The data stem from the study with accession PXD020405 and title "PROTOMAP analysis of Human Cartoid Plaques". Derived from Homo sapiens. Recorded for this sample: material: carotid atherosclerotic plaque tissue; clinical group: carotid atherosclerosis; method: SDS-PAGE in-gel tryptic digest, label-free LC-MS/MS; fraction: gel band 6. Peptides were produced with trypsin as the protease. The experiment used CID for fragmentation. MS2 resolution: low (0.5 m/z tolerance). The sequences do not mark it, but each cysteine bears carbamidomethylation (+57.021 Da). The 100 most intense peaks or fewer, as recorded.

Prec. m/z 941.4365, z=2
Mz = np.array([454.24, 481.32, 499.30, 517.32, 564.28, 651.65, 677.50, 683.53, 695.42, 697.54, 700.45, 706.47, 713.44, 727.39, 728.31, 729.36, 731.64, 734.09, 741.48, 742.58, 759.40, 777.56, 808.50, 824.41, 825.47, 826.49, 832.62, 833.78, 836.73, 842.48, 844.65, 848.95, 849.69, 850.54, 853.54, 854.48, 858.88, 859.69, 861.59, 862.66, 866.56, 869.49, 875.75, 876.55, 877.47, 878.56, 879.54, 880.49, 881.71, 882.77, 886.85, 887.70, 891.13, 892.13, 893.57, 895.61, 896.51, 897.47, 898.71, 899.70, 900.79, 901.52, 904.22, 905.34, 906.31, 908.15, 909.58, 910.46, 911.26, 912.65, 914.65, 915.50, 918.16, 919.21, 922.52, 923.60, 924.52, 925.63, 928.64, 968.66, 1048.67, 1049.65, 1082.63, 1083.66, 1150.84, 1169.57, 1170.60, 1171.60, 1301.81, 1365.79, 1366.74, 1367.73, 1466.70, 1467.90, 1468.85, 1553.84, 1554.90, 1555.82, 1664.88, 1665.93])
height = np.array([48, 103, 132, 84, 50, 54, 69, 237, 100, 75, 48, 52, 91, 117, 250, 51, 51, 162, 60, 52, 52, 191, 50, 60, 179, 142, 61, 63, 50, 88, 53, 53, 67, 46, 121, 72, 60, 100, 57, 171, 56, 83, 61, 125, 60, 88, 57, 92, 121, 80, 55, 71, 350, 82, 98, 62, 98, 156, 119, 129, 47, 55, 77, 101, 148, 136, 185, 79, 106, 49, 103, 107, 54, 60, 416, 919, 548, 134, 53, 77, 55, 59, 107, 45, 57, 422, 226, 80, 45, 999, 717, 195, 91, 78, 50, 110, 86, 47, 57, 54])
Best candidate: ASGISTPVSNDM(ox)CTQVAK (very strong, 99%)
Modified residues: oxidation on M12 | Calculated monoisotopic mass: 1880.8608 Da | Explained intensity: 38% | Bond coverage: 11 of 17 | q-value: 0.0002 | From protein: ADAMTS-like protein 1 (ADAMTSL1, Q8N6G6) | Location: 1577-1594 | Species: Homo sapiens | Stretches of unproven order: G3-I4, P7-V8, C13-V16, A17-K18
Assigned peaks: 499.30 is b6-H2O; 517.32 is b6; 683.53 is y12(2+); 695.42 is b8-H2O; 706.47 is y6; 713.44 is b8; 734.09 is y13(2+); 777.56 is y14(2+); 853.54 is y7; 854.48 is y7+i; 862.66 is y16(2+); 896.51 is b10-H2O; 906.31 is y17(2+); 914.65 is b10; 968.66 is y8; 1082.63 is y9; 1083.66 is y9+i; 1169.57 is y10; 1170.60 is y10+i; 1365.79 is y12; 1366.74 is y12+i; 1466.70 is y13; 1467.90 is y13+i; 1553.84 is y14; 1554.90 is y14+i; 1664.88 is b16; 1665.93 is b16+i